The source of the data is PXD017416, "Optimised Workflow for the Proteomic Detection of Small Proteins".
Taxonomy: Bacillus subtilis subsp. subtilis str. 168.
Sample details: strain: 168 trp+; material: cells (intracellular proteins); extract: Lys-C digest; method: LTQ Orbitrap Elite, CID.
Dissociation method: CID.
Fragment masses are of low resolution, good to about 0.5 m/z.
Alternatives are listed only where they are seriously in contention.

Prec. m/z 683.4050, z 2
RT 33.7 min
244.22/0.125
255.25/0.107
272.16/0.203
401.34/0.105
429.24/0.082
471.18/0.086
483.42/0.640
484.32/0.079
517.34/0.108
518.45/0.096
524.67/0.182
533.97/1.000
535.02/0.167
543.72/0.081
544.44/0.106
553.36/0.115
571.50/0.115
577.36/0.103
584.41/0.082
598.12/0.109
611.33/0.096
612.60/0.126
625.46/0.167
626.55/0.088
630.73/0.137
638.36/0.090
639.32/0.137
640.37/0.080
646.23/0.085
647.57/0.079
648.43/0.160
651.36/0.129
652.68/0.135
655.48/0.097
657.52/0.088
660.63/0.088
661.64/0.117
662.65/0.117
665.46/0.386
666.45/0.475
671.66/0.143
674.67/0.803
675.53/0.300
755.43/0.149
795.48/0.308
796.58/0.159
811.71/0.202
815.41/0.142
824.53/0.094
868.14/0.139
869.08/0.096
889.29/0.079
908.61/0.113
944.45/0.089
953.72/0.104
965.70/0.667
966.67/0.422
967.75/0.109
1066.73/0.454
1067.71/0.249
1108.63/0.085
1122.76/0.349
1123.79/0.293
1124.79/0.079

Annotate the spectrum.
244.22 is y2, 272.16 is a2, 401.34 is b3, 429.24 is y4, 483.42 is y9^2+, 533.97 is y10^2+, 611.33 is b5, 674.67 is precursor-H2O^2+, 755.43 is y7, 824.53 is b7, 965.70 is y9, 966.67 is y9 13C, 1066.73 is y10, 1067.71 is y10 13C, 1122.76 is b10, 1123.79 is b10 13C

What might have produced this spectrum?
WITPLGRLGQPK (prob. 99%)

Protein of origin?
Uncharacterized oxidoreductase YxbG (yxbG, P46331), residues 214 to 225.

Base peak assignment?
Identity of m/z 533.97: y10^2+ - the last 10 residues (TPLGRLGQPK), charge 2+.

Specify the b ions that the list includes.
b3, b5, b7 and b10.